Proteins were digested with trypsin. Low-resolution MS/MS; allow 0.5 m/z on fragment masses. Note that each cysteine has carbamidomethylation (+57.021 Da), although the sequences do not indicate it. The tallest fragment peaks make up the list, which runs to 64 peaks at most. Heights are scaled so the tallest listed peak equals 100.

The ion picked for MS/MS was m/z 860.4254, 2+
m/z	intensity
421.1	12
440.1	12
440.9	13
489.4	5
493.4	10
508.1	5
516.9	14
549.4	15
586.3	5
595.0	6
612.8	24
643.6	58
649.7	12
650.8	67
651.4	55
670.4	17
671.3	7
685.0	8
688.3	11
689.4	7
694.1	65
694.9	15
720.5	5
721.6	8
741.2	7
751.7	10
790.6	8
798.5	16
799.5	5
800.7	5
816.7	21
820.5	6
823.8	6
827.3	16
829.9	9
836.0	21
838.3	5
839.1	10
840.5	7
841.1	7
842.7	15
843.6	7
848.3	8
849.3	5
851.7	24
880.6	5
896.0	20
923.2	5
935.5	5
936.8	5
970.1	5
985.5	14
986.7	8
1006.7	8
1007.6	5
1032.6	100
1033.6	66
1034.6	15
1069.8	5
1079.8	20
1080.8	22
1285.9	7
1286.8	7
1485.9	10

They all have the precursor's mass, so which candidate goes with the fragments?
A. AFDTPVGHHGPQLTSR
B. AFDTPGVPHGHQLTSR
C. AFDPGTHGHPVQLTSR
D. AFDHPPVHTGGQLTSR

The answer is B.

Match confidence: 0.99
Annotation: 516.9 is y9++ | 595.0 is y11++ | 643.6 is y12++ | 670.4 is b7-H2O | 671.3 is b7-H2O isotope | 685.0 is y13-H2O++ | 688.3 is b7 | 694.1 is y13++ | 741.2 is y6 | 751.7 is y14++ | 798.5 is y7 | 799.5 is y7 isotope | 851.7 is precursor-H2O++ | 935.5 is y8 | 1032.6 is y9 | 1033.6 is y9 isotope | 1285.9 is y12 | 1286.8 is y12 isotope